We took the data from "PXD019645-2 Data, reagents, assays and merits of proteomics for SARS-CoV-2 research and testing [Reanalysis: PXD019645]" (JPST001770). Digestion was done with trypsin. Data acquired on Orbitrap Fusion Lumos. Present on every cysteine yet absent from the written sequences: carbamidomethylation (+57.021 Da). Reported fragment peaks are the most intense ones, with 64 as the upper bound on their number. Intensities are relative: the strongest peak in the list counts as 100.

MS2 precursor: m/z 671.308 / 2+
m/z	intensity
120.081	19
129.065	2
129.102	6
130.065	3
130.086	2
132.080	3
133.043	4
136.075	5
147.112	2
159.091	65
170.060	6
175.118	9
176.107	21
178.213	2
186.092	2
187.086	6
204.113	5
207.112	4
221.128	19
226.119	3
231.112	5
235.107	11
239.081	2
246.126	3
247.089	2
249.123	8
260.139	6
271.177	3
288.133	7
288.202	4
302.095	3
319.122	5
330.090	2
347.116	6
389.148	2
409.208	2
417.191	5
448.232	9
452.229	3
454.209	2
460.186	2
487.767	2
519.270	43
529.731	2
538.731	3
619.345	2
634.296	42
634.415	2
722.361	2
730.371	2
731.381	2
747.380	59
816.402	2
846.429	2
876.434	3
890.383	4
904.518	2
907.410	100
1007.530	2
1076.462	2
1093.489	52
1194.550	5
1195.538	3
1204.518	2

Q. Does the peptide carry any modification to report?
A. No.

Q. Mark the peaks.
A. y1 at 175.118, y2 at 288.202, y3 at 448.232, y4 at 519.270, y5 at 634.296, y6 at 747.380, y7 at 907.410, y7^2 at 454.209, y8 at 1093.489, b2 at 249.123, y2-17 at 271.177, y7-17 at 890.383, y8-17 at 1076.462, y8-17^2 at 538.731, b2-18 at 231.112, b3-18 at 417.191, a2 at 221.128, int. TW-28 at 260.139, int. TW at 288.133, int. WC-28 at 319.122, int. WC at 347.116, int. CLD at 389.148, int. CLDA at 460.186, immonium F at 120.081, immonium C(cam) at 133.043, immonium W at 159.091

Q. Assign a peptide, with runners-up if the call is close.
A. {"FTWCLDACIR": 0.99}

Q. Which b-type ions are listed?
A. b2.

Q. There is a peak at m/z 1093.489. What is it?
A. The peak at m/z 1093.489 is assigned to y8, which represents the last 8 residues (WCLDACIR), charge 1+.

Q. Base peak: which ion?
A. m/z 907.410 is y7: the last 7 residues (CLDACIR), charge 1+.